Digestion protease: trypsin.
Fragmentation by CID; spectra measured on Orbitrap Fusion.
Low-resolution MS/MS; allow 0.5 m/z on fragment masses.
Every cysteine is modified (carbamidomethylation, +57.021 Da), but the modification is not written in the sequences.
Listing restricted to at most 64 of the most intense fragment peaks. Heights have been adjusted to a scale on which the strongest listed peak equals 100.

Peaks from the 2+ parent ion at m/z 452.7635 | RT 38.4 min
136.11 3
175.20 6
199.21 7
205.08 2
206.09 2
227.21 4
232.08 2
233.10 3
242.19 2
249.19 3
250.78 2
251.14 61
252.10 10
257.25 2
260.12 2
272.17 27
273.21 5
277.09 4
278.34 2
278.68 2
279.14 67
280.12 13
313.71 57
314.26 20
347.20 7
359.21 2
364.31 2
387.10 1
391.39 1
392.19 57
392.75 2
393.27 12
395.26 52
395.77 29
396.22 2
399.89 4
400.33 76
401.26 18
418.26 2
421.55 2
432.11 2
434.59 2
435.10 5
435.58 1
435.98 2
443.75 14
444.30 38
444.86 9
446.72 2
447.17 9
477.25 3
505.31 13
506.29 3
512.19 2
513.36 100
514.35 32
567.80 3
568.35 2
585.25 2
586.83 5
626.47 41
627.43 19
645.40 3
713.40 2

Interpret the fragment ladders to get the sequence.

The precursor is at m/z 452.7635, its charge is 2+, and its neutral mass is 903.512 Da.

y series (read from the C-terminus; start 19.018, water plus a proton):
y1 175.20: +156.18 = R
y2 272.17: +96.97 = P
y3 400.33: +128.16 = K/Q
y4 513.36: +113.03 = L/I
y5 626.47: +113.11 = L/I
Gap between the last y ion and the whole peptide (MH+): 278.05 = a gap consistent with D + Y, or F + M, or M + M(+15.99)

For the b series, read from the N-terminus and start from a proton (1.007):
b2 279.14: +278.13 = a gap consistent with D + Y, or F + M, or M + M(+15.99)
b3 392.19: +113.05 = L/I
b4 505.31: +113.12 = L/I
From the last b ion to the whole peptide (MH+, less water): 381.20 = a gap that this step does not resolve

So far the sequence reads [278.13 Da]LL(K/Q)PR, with masses in place of the unread parts. Leu and Ile weigh the same, so both are written L.

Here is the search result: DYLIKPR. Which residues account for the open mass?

Gap 278.13 -> DY (278.090)
Whole peptide: calculated 903.518 Da, measured 903.512.

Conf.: near certain, 99%
Marked peaks: y4 at 513.36 | y3 at 400.33 | b2 at 279.14 | a2 at 251.14 | b3 at 392.19 | y5²⁺ at 313.71 | y6²⁺ at 395.26 | y5 at 626.47 | y4 isotope at 514.35 | y2 at 272.17 | y5 isotope at 627.43 | y3 isotope at 401.26 | parent-H2O²⁺ at 443.75 | b4 at 505.31 | y1 at 175.20 | b4 isotope at 506.29 | Y immonium at 136.11 | y4²⁺ at 257.25